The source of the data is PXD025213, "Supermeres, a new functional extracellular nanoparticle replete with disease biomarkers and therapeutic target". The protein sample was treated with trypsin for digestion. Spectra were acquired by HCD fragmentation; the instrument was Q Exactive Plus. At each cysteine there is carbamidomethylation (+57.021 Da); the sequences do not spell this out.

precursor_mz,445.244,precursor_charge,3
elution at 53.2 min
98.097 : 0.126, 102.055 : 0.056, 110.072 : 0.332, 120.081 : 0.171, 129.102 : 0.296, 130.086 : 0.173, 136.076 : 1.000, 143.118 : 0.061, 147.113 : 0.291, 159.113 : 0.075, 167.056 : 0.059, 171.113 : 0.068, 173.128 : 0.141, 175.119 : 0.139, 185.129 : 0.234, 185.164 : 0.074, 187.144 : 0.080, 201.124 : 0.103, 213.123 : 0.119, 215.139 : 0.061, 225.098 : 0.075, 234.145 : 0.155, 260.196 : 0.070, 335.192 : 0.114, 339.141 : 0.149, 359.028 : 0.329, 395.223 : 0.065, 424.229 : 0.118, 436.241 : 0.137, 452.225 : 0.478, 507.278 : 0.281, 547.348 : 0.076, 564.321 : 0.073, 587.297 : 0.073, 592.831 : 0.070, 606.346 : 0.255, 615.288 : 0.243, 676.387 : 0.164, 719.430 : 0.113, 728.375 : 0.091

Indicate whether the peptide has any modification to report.
None to report.

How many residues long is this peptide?
A total of 12 residues.

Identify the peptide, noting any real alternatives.
HSNLYLVATTSK (very high)

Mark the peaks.
immonium Y	136.08
b4	452.23
immonium H	110.07
y1-18	129.10
y1	147.11
y5	507.28
y6	606.35
b5	615.29
y1-17	130.09
y2	234.15
b3	339.14
y4	436.24
a4	424.23
y3	335.19
y7	719.43
b6	728.38
b2	225.10
a5	587.30
int. VA	171.11
int. VA-28	143.12

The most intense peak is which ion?
The annotation at m/z 136.076 is immonium Y, which stands for the immonium ion of tyrosine.